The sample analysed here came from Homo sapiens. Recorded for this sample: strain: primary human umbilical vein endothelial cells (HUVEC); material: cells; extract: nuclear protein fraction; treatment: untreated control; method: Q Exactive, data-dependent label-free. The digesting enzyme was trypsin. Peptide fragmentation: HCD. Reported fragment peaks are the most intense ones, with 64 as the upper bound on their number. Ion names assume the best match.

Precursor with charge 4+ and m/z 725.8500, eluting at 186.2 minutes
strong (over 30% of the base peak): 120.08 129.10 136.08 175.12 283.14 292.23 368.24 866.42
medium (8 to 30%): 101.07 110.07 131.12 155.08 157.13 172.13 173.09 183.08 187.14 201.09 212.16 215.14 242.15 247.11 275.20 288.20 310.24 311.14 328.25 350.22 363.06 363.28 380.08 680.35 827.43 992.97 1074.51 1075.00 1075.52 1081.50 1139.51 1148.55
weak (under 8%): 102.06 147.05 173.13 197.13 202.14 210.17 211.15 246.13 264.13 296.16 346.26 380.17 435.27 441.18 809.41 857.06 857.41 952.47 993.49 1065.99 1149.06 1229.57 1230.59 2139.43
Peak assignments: 175.12 [y1 +R], 288.20 [y2 +L], 435.27 [y3 +F], 680.35 [y5 +NM], 809.41 [y6 +E], 866.42 [y7 +G], 1081.50 [y9 +SQ], 992.97 [y16(2+)], 1074.51 [y17(2+) +Y], 1229.57 [y19(2+) +YF], 201.09 [b2 +EA], 1065.99 [y17-NH3(2+)], 1139.51 [y18-NH3(2+)], 183.08 [b2-H2O], 296.16 [b3-H2O], 102.06 [a1], 173.09 [a2], 242.15 [LQ internal], 283.14 [YF-CO internal], 311.14 [YF internal], 101.07 [Imm-Q], 120.08 [Imm-F], 136.08 [Imm-Y]
Potential peptides:
* EALQYFYFLRDEKDSQGENMFLR as its M+1 isotope | 90%
Theoretical neutral mass: 2898.3647 Da
Explained intensity: 50%
Source protein: Nuclear pore complex protein Nup93 (NUP93, Q8N1F7)
Precursor neutral mass: 2899.371 Da (M+1 peak)
Order not shown by the fragments: E1-A2, L3-Q4, Y5-F6, F8-D14, S15-Q16, N19-M20